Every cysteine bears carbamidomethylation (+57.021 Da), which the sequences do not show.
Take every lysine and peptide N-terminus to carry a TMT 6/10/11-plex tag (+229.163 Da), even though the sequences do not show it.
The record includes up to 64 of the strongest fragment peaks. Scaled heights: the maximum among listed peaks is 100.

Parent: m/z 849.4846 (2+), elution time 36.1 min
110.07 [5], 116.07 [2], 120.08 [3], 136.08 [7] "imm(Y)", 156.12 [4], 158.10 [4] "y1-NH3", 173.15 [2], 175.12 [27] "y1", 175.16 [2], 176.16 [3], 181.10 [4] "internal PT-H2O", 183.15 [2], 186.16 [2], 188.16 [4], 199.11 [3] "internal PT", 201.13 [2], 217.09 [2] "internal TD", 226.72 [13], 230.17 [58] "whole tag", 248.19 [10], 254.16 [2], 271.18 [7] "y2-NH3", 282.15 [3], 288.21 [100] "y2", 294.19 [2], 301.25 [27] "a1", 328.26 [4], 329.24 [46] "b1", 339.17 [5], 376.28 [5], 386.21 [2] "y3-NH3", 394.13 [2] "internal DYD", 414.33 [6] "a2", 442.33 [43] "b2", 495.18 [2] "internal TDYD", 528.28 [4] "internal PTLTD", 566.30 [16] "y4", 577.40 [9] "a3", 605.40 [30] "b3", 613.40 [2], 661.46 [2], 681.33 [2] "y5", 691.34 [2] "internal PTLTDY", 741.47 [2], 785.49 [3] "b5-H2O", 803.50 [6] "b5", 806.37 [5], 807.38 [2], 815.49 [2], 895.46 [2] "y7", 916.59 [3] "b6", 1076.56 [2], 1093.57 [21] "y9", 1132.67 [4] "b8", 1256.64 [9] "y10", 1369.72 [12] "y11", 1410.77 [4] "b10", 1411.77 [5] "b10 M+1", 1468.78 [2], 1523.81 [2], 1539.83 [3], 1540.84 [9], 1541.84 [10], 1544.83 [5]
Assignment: VLYPTLTDYDIR 99%
PTMs: only the fixed ones | Molecular formula: C76[13C]4H125N16[15N]O23 | Bonds covered: 9 of 11 | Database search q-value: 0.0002 | Order not shown by the fragments: P4-T5, Y9-D10

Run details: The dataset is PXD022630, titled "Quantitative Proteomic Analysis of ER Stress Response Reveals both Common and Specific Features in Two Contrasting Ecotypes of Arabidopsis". Sample: Arabidopsis thaliana. Experimental condition: material: whole seedlings. Proteins were digested with trypsin. MS2 spectra: HCD, acquired on Q Exactive.